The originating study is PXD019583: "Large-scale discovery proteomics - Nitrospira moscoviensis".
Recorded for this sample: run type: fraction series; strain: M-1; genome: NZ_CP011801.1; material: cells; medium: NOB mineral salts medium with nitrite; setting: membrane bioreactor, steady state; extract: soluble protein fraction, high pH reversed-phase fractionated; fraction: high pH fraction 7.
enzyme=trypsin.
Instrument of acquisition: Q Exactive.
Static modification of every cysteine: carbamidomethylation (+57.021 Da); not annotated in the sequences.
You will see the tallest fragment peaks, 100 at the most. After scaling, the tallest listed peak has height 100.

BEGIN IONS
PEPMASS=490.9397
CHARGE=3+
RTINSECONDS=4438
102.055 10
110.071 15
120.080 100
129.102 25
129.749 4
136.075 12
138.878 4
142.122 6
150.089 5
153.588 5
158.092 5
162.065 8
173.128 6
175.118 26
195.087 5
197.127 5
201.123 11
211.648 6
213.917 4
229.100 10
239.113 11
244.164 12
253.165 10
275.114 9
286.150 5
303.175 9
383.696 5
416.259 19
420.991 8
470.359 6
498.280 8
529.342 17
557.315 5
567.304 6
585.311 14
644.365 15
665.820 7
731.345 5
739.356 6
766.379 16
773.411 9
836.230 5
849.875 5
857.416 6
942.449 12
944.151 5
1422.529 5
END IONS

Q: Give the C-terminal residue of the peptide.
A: Arginine, R.

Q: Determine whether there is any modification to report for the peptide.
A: The answer is no.

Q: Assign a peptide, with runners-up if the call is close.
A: IRPMSLEDLLQR
Match confidence: 99%

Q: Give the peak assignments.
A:
- 175.118: y1
- 303.175: y2
- 416.259: y3
- 529.342: y4
- 644.365: y5
- 773.411: y6
- 498.280: b4
- 585.311: b5
- 158.092: y1-NH3
- 286.150: y2-NH3
- 253.165: b2-NH3
- 567.304: b5-H2O
- 557.315: a5
- 102.055: E immonium